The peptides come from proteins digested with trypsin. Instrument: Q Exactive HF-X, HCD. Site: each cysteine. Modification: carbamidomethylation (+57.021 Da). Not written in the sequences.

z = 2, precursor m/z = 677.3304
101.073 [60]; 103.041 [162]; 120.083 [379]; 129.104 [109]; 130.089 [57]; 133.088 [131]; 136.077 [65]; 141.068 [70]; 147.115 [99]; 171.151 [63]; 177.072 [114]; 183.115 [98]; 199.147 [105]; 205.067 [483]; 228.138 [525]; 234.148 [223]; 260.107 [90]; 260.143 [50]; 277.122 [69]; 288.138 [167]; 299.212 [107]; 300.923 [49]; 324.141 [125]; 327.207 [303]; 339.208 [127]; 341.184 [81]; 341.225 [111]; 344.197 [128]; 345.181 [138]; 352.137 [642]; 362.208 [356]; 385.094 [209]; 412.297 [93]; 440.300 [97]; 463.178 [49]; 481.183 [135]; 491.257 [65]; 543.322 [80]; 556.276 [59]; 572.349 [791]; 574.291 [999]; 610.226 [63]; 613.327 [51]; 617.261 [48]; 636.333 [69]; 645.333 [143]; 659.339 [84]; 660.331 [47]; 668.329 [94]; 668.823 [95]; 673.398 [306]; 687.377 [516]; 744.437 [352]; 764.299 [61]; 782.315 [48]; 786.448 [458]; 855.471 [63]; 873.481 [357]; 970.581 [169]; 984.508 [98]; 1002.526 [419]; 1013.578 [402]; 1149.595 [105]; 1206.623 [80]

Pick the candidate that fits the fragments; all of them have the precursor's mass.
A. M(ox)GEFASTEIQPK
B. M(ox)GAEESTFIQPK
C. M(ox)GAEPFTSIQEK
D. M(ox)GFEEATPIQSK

D, peptide M(ox)GFEEATPIQSK. b and y ions with a match: 6 for A, 4 for B, 4 for C and 15 for D.

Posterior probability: 0.99
Peak labels: 101.073: imm(Q), 120.083: imm(F), 129.104: y1-H2O, 130.089: y1-NH3, 141.068: b2-CH4SO, 147.115: y1, 177.072: a2, 205.067: b2, 234.148: y2, 277.122: internal FE, 288.138: b3-CH4SO, 324.141: a3, 339.208: internal PIQ, 344.197: y3-H2O, 345.181: y3-NH3, 352.137: b3, 362.208: y3, 481.183: b4, 572.349: y5, 610.226: b5, 645.333: parent-CH4SO^2, 668.329: parent-H2O^2, 668.823: parent-NH3^2, 673.398: y6, 744.437: y7, 764.299: b7-H2O, 782.315: b7, 855.471: y8-H2O, 873.481: y8, 984.508: y9-H2O, 1002.526: y9, 1149.595: y10, 1206.623: y11